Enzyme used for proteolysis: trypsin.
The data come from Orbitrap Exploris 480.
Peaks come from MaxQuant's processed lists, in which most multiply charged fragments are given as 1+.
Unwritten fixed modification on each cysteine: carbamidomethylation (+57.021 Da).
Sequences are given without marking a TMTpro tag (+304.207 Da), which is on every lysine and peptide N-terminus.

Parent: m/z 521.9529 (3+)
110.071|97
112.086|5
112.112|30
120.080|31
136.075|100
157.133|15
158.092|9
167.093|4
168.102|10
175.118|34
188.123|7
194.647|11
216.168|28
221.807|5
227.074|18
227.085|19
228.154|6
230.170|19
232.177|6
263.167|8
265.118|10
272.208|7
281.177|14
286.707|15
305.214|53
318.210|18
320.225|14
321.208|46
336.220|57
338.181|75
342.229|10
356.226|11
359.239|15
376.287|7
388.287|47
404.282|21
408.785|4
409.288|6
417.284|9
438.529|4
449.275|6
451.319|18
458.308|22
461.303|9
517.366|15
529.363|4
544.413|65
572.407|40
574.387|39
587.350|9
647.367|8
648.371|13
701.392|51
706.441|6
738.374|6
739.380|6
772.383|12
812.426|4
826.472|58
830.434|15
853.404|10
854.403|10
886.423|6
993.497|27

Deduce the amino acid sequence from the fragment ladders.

Precursor m/z = 521.9529, charge = 3+, neutral mass = 1562.837 Da.

Take water plus a proton (19.018) as the start and read the y series from the C-terminus:
y1 175.118: +156.100 = R
y2 338.181: +163.063 = Y
y ion 738.374: +400.193 = a gap that this step does not resolve
y ion 853.404: +115.030 = D
Subtracting the last y ion from MH+: 710.44 = a gap that this step does not resolve

For the b series, read from the N-terminus and start from a proton (1.007):
b1 404.282: +403.275 = V with the terminal +304.21
b2 517.366: +113.084 = L/I
b3 574.387: +57.021 = G
b5 826.472: +252.085 = a gap that may be D + H (this step gives no order)

From b 574.387, y 853.404 and the neutral mass: 137.06 = H

Result: VLGHD<400.193>YR, incomplete where a mass is shown. L is written for L/I.

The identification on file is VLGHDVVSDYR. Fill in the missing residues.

- VVSD: calculated 400.196, observed 400.193
Peptide mass: 1562.838 Da (calculated).

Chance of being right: 99%
Identified fragments: 110.071 [immonium H], 112.086 [immonium R-NH3], 136.075 [immonium Y], 158.092 [y1-NH3], 175.118 [y1], 305.214 [tag ion], 338.181 [y2], 356.226 [b4^2], 376.287 [a1], 404.282 [b1], 517.366 [b2], 574.387 [b3], 738.374 [y6], 826.472 [b5], 853.404 [y7], 854.403 [y7 iso1]